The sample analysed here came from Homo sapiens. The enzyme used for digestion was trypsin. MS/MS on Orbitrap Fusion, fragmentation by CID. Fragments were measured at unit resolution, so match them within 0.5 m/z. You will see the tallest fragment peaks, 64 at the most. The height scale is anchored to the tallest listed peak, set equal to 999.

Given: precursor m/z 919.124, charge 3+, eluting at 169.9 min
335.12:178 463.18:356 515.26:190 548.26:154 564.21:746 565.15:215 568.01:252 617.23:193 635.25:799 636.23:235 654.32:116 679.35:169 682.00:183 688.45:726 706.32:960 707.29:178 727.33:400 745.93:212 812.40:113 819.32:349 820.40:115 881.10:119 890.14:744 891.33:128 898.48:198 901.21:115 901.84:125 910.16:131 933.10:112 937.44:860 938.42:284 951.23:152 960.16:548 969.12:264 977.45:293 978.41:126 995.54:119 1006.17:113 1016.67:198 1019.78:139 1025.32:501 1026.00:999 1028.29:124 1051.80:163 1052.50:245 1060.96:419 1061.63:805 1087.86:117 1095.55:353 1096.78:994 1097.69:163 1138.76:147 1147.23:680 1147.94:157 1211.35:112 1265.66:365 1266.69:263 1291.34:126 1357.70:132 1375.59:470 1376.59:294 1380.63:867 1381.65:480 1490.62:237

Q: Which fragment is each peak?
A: y2 at 335.12; y3 at 463.18; y4 at 564.21; y5 at 635.25; y6 at 706.32; y7 at 819.32; y9 at 977.45; y12 at 1375.59; y12 2+ at 688.45; y13 at 1490.62; y13 2+ at 745.93; y17 2+ at 910.16; b3 at 515.26; b5 at 727.33; b7 at 937.44; b9 at 1095.55; b11 at 1265.66; b12 at 1380.63; b15 2+ at 890.14; b17 2+ at 969.12; b18 2+ at 1026.00; b19 2+ at 1060.96; b20 2+ at 1096.78; b21 2+ at 1147.23; b22 2+ at 1211.35; b23 2+ at 1291.34; y5-H2O at 617.23; y12-H2O 2+ at 679.35; y19-H2O 2+ at 1006.17; b12-H2O 2+ at 682.00; b17-H2O 2+ at 960.16; b18-H2O 2+ at 1016.67; b15-H2O 2+ or y16 2+ at 881.10; y4 iso1 at 565.15; y5 iso1 at 636.23; y6 iso1 at 707.29; y7 iso1 at 820.40; b7 iso1 at 938.42; y9 iso1 at 978.41; b11 iso1 at 1266.69; y12 iso1 at 1376.59; b12 iso1 at 1381.65

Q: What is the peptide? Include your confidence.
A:
1. [TMT6plex]-GDLPDPIGTGLDPDWSAIAATQC[Carbamidomethyl]R | high, 99%

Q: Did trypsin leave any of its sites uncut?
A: Count: 0.

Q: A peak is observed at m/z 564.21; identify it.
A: Identity of m/z 564.21: y4 - the last 4 residues (TQCR), charge 1+.